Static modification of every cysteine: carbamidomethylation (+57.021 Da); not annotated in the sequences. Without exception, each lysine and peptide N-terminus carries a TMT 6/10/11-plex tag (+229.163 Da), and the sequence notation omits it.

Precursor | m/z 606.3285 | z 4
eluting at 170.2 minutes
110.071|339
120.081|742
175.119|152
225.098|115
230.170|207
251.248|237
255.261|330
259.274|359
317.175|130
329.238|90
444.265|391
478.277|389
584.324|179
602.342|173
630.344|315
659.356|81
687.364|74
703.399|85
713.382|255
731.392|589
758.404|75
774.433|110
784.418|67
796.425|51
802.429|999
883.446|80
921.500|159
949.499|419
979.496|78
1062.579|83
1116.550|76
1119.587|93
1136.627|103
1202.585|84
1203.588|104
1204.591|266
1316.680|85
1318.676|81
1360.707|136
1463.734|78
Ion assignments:
175.119,y1 +R
478.277,y4 +VGF
1136.627,y8
1360.707,y10 +SH
329.238,b1 +V
444.265,b2 +D
630.344,b3 +W
731.392,b4 +T
802.429,b5 +A
949.499,b6 +F
1062.579,b7 +I
713.382,b4-H2O
784.418,b5-H2O
703.399,a4
774.433,a5
921.500,a6
225.098,int(SH)
659.356,int(ADKD)
110.071,imm(H)
120.081,imm(F)
230.170,cleaved tag
Interpretation: VDWTAFISHADKDVGFR 0.99
Precursor mass error: +0.1 ppm
Intensity explained: 69%
Cleavages seen: 10 of 16
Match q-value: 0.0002
Neutral mass: 2421.285 Da

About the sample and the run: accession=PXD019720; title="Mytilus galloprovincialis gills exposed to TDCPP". In terms of species, the sample is from Mytilus galloprovincialis. Sample conditions: run type: fraction series; material: gills; mixed conditions: control, solvent control (acetone) and TDCPP 10 µg/L at 7 and 28 days; extract: high pH reversed-phase peptide fraction; fraction: fraction 7. The digesting enzyme was trypsin. The mass spectrometer was LTQ Orbitrap Elite.